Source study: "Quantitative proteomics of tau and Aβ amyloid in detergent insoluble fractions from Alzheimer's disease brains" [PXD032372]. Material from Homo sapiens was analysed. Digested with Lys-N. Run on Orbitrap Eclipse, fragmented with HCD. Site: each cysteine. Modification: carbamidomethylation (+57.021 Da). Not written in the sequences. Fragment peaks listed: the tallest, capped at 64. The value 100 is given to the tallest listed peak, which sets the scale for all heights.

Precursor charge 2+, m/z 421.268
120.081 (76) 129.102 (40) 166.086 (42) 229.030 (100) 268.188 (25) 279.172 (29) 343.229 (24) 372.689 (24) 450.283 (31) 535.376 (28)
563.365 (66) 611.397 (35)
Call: KAHLILF
Confidence: 98%
Could also be: -
Formula: C42H68N10O8
Calculated mass: 840.5222 Da
Share of listed intensity explained: 47%
Cleavages seen: 3 of 6
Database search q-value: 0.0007
Species: Homo sapiens
Order not shown by the fragments: K1-L4
Ions assigned: immonium F at 120.081, y1 at 166.086, y2 at 279.172, b4 at 450.283, b5 at 563.365